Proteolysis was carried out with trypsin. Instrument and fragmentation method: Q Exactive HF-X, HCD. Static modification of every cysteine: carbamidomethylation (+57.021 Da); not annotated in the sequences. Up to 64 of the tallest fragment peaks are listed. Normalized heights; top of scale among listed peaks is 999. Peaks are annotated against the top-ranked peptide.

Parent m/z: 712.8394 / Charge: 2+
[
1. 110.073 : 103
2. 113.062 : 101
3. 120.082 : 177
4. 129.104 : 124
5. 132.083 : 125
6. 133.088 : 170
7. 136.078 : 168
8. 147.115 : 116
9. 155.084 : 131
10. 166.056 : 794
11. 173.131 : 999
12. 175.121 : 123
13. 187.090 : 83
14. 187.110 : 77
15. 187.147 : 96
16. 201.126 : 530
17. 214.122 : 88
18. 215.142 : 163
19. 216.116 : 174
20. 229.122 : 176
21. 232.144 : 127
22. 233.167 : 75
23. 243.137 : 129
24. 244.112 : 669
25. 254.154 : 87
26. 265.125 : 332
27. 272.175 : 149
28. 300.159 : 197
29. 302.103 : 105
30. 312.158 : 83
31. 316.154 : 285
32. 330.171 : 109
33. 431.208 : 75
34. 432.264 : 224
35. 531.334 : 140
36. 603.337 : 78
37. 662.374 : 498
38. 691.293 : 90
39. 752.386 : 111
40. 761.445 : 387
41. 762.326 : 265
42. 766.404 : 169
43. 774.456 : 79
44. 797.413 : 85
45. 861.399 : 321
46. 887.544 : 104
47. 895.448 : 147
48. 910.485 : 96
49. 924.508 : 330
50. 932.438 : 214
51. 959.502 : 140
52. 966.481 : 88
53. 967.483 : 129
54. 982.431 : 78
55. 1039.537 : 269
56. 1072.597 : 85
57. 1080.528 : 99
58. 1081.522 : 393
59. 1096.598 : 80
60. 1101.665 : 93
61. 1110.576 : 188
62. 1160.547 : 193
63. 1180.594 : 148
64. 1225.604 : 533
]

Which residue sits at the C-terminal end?
Methionine, M.

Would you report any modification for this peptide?
Yes: oxidation on M13.

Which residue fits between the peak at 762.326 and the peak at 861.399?
With a residue mass of 99.068, valine (V) matches the gap of 99.073.

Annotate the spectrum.
166.06: y1 | 265.13: y2 | 691.29: b6 | 762.33: b7 | 861.40: b8 | 431.21: b8++ | 932.44: b9 | 1160.55: b11 | 300.16: ALD internal | 110.07: imm(H) | 120.08: imm(F) | 136.08: imm(Y)

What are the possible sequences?
AHGFDYAVALDVM(ox)
Posterior probability: 99%
Likely interfering peptide: SIDADYVMVTVGR (2+), giving 175.12: y1 | 201.13: b2 | 232.14: y2 | 316.15: b3 | 432.26: y4 | 531.33: y5 | 662.37: y6 | 761.45: y7 | 924.51: y8 | 1039.54: y9 | 1110.58: y10 | 1225.60: y11